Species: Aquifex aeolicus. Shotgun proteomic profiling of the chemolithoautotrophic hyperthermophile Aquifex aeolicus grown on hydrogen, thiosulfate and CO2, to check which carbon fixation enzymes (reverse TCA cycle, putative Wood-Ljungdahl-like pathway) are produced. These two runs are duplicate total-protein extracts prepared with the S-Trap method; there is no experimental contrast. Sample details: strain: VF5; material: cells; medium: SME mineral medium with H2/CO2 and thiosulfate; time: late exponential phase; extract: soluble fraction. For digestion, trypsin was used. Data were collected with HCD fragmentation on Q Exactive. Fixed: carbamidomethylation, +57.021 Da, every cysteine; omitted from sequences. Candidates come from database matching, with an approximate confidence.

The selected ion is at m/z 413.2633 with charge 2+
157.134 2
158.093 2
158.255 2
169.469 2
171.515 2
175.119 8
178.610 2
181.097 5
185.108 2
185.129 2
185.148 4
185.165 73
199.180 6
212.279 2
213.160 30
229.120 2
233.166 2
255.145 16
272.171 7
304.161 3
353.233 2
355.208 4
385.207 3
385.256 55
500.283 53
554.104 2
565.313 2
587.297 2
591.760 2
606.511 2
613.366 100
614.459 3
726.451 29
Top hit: VLIDLPR
Est. probability: 99%
Runners-up: none in contention
Modified residues: none
Backbone bonds with an ion: 6 of 6
Species: Aquifex aeolicus
Neutral mass: 824.512 Da
Order taken from the database: none
Explained peaks:
  158.093 y1-NH3+
  175.119 y1+
  185.165 a2+
  213.160 b2+
  229.120 int. ID
  255.145 y2-NH3+
  272.171 y2+
  385.256 y3+
  500.283 y4+
  613.366 y5+
  726.451 y6+